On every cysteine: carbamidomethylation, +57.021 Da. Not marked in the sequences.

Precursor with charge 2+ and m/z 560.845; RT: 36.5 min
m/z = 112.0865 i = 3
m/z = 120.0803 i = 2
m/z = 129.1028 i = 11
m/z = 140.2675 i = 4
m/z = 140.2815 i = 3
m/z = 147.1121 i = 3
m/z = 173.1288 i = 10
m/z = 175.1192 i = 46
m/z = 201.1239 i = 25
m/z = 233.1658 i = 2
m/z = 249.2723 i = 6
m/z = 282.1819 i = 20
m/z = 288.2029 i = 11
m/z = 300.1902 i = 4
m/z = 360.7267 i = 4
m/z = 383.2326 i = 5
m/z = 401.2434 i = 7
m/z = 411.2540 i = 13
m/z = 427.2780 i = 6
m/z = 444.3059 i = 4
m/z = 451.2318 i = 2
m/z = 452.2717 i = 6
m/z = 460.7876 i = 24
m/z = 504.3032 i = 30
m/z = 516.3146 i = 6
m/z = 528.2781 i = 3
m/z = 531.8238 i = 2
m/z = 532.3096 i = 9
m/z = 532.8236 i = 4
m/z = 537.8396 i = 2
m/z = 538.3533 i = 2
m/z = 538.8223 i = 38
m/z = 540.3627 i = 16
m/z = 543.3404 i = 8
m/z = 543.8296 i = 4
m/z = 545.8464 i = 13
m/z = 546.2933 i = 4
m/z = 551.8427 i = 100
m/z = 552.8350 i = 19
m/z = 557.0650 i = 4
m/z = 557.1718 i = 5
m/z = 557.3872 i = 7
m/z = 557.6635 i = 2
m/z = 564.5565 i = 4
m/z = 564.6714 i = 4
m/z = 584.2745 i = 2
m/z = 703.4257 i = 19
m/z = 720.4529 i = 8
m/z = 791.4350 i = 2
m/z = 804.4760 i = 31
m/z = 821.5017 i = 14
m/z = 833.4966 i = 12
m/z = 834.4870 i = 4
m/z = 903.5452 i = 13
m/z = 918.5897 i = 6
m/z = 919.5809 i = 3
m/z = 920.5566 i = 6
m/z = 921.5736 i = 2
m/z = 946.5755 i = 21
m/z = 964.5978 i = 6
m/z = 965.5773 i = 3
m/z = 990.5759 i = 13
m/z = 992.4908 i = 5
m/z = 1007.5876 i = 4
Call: LSVTYLRLR (secure, 99%)
Mods: none; Theoretical neutral mass: 1119.6764 Da; Bond coverage: 8 of 8; Stretches of unproven order: none
Labelled peaks:
m/z = 112.0865 i = 3 assignment = immonium R-NH3
m/z = 120.0803 i = 2 assignment = unassigned
m/z = 129.1028 i = 11 assignment = unassigned
m/z = 140.2675 i = 4 assignment = unassigned
m/z = 140.2815 i = 3 assignment = unassigned
m/z = 147.1121 i = 3 assignment = unassigned
m/z = 173.1288 i = 10 assignment = a2
m/z = 175.1192 i = 46 assignment = y1
m/z = 201.1239 i = 25 assignment = b2
m/z = 233.1658 i = 2 assignment = unassigned
m/z = 249.2723 i = 6 assignment = unassigned
m/z = 282.1819 i = 20 assignment = b3-H2O
m/z = 288.2029 i = 11 assignment = y2
m/z = 300.1902 i = 4 assignment = b3
m/z = 360.7267 i = 4 assignment = y5++
m/z = 383.2326 i = 5 assignment = b4-H2O
m/z = 401.2434 i = 7 assignment = b4
m/z = 411.2540 i = 13 assignment = y6++
m/z = 427.2780 i = 6 assignment = y3-NH3
m/z = 444.3059 i = 4 assignment = y3
m/z = 451.2318 i = 2 assignment = unassigned
m/z = 452.2717 i = 6 assignment = y7-NH3++
m/z = 460.7876 i = 24 assignment = y7++
m/z = 504.3032 i = 30 assignment = y8++
m/z = 516.3146 i = 6 assignment = unassigned
m/z = 528.2781 i = 3 assignment = unassigned
m/z = 531.8238 i = 2 assignment = unassigned
m/z = 532.3096 i = 9 assignment = unassigned
m/z = 532.8236 i = 4 assignment = unassigned
m/z = 537.8396 i = 2 assignment = unassigned
m/z = 538.3533 i = 2 assignment = unassigned
m/z = 538.8223 i = 38 assignment = unassigned
m/z = 540.3627 i = 16 assignment = y4-NH3
m/z = 543.3404 i = 8 assignment = unassigned
m/z = 543.8296 i = 4 assignment = unassigned
m/z = 545.8464 i = 13 assignment = unassigned
m/z = 546.2933 i = 4 assignment = b5-H2O
m/z = 551.8427 i = 100 assignment = precursor-H2O++
m/z = 552.8350 i = 19 assignment = unassigned
m/z = 557.0650 i = 4 assignment = unassigned
m/z = 557.1718 i = 5 assignment = unassigned
m/z = 557.3872 i = 7 assignment = y4
m/z = 557.6635 i = 2 assignment = unassigned
m/z = 564.5565 i = 4 assignment = unassigned
m/z = 564.6714 i = 4 assignment = unassigned
m/z = 584.2745 i = 2 assignment = unassigned
m/z = 703.4257 i = 19 assignment = y5-NH3
m/z = 720.4529 i = 8 assignment = y5
m/z = 791.4350 i = 2 assignment = unassigned
m/z = 804.4760 i = 31 assignment = y6-NH3
m/z = 821.5017 i = 14 assignment = y6
m/z = 833.4966 i = 12 assignment = b7
m/z = 834.4870 i = 4 assignment = unassigned
m/z = 903.5452 i = 13 assignment = y7-NH3
m/z = 918.5897 i = 6 assignment = unassigned
m/z = 919.5809 i = 3 assignment = unassigned
m/z = 920.5566 i = 6 assignment = y7
m/z = 921.5736 i = 2 assignment = unassigned
m/z = 946.5755 i = 21 assignment = b8
m/z = 964.5978 i = 6 assignment = unassigned
m/z = 965.5773 i = 3 assignment = unassigned
m/z = 990.5759 i = 13 assignment = y8-NH3
m/z = 992.4908 i = 5 assignment = unassigned
m/z = 1007.5876 i = 4 assignment = y8

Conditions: The technique used to fragment the peptides was HCD. Origin: chemical peptide synthesis.